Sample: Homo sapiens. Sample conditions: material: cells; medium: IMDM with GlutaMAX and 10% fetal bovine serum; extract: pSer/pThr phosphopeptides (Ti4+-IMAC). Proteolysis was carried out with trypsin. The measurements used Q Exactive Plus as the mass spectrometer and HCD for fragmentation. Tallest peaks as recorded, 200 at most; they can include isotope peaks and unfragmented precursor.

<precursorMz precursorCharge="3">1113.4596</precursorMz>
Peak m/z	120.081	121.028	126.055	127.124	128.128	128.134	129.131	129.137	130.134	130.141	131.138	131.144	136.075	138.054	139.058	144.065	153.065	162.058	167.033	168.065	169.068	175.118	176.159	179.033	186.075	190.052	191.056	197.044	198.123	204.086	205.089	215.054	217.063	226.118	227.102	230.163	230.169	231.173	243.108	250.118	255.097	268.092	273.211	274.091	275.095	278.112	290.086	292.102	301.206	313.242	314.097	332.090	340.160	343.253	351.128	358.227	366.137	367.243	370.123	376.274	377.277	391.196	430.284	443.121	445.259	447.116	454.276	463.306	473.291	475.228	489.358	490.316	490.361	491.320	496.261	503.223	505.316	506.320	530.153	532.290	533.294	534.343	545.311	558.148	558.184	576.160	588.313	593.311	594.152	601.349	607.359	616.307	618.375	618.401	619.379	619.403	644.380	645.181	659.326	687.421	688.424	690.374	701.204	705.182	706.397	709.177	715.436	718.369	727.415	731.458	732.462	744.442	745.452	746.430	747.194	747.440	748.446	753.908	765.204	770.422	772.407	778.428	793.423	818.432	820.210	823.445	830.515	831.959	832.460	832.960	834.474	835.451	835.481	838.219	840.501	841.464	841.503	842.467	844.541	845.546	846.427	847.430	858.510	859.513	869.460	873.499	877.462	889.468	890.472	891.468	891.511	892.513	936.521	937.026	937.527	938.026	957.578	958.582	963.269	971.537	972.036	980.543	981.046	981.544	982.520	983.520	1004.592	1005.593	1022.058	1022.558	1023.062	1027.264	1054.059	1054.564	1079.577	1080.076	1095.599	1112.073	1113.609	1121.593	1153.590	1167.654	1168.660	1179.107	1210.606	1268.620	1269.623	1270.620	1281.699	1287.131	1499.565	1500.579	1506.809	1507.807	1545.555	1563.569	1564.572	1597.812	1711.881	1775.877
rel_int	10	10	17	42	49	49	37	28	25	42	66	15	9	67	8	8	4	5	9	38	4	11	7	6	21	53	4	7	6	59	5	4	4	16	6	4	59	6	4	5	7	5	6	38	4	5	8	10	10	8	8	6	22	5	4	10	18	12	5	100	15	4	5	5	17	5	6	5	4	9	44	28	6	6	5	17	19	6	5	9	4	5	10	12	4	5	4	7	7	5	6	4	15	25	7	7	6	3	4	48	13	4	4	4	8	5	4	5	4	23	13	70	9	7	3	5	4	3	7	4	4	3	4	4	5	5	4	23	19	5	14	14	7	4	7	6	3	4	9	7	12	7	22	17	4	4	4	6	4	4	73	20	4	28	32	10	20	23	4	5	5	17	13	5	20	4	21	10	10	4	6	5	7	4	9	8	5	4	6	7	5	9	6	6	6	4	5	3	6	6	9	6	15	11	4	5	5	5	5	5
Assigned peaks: y1+ +K[TMT6plex] (376.274) | y2+ +L (489.358) | y3+ +E (618.401) | y4+ +C[Carbamidomethyl] (778.428) | y5+ +G (835.451) | y6+ +F (982.520) | y7+ +L (1095.599) | y11+ (1597.812) | y12++ +R (877.462) | immonium F (120.081) | immonium Y (136.075) | intact tag (230.169) | tag reporter (127.124) | tag reporter (128.128) | tag reporter (128.134) | tag reporter (129.131) | tag reporter (129.137) | tag reporter (130.134) | tag reporter (130.141) | tag reporter (131.138) | tag reporter (131.144) | intact tag 13C (231.173) | y1+ 13C (377.277) | y2+ 13C (490.361) | y3+ 13C (619.403) | y6+ 13C (983.520)
Candidate peptides:
#1 [Acetyl]-MEDS[Phospho]MDMDMS[Phospho]PLRPQNYLFGC[Carbamidomethyl]ELK[TMT6plex] (70%)
#2 [Acetyl]-MEDSMDMDMS[Phospho]PLRPQNY[Phospho]LFGC[Carbamidomethyl]ELK[TMT6plex] (10%)
Protein's organism: Homo sapiens
Observed mass: 3337.357 Da